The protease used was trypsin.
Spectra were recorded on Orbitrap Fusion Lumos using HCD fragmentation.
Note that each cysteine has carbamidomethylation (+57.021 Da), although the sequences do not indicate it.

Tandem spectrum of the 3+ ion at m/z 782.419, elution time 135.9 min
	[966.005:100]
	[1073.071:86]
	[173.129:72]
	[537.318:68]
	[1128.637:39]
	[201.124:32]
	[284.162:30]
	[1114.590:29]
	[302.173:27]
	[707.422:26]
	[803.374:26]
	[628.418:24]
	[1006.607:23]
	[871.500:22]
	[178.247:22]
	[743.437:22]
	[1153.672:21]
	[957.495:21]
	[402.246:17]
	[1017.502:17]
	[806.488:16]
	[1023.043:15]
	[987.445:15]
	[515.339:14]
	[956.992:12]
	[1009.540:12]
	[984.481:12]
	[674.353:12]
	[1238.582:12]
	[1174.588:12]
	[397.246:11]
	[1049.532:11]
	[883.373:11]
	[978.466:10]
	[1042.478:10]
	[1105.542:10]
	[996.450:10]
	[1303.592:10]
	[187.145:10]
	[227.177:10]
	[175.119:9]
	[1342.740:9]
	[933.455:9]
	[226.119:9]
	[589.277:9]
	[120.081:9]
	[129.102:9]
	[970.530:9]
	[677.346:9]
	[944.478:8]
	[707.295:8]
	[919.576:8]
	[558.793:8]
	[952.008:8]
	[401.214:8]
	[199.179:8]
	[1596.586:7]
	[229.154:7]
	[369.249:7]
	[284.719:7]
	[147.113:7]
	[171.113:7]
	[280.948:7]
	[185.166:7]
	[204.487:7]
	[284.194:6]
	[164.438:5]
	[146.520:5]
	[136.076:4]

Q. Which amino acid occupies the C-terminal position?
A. R, arginine.

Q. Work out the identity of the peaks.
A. 175.119: y1, 402.246: y4, 515.339: y5, 628.418: y6, 743.437: y7, 871.500: y8, 1128.637: y11, 1342.740: y13, 966.005: y18++, 1073.071: y20++, 201.124: b2, 302.173: b3, 956.992: y18-H2O++, 957.495: y18-NH3++, 284.162: b3-H2O, 397.246: b4-H2O, 173.129: a2, 171.113: int LG, 199.179: int IL-CO, 227.177: int IL, 589.277: int PYRGD, 136.076: immonium Y

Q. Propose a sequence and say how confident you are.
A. TVTIPYRGDVN(+0.98)GTVQDILGGIR (fairly confident, 95%)

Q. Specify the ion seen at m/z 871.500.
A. m/z 871.500 is y8: the last 8 residues (QDILGGIR), charge 1+.